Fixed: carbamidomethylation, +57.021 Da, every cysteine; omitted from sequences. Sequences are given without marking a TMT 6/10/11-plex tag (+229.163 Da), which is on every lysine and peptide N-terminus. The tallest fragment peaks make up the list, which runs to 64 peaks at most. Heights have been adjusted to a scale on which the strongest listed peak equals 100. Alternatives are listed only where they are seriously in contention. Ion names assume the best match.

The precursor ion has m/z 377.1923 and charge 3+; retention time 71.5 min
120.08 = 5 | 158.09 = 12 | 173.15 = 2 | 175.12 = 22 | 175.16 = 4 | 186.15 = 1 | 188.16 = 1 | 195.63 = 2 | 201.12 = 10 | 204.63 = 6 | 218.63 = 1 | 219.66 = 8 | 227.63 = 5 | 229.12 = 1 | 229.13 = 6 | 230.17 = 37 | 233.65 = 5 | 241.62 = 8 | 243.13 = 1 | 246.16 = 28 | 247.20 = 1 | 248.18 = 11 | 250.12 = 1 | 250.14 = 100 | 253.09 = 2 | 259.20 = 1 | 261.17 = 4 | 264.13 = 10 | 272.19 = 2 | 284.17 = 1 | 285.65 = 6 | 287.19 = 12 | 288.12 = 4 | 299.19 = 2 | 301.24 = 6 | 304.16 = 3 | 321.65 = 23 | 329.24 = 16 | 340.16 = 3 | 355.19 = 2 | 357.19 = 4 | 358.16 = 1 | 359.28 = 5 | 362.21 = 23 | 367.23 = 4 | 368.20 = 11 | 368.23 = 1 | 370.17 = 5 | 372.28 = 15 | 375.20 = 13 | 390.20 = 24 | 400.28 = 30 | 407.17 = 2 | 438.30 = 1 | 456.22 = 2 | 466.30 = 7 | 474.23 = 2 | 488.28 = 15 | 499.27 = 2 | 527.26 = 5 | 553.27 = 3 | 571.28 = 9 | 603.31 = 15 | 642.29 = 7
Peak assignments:
- 230.17: tag ion
- 246.16: y2
- 390.20: b1
- 362.21: a1
- 321.65: b3^2
- 175.12: y1
- 603.31: y5
- 488.28: y4
- 375.20: y3
- 158.09: y1-NH3
- 264.13: b2^2
- 642.29: b3
- 229.13: y2-NH3
- 527.26: b2
- 357.19: y3-H2O
- 499.27: a2
- 358.16: int(DLE)
Proposed sequence: CHDLEAR (firm, 99%)
PTMs: only the fixed ones; Calculated mass: 1128.5549 Da; Matched intensity: 42%; Bonds covered: 6 of 6; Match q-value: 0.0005; Neutral mass: 1128.555 Da; Specificity: one end was not made by the enzyme

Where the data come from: The sample is from Homo sapiens. The sample: material: lung tissue; clinical group: never-smoker lung adenocarcinoma without EGFR or ALK alteration; extract: tryptic peptides, high-pH reversed-phase fraction, global proteome; fraction: 12. Protease for the digest: trypsin. Precursors were fragmented using HCD; instrument: Q Exactive.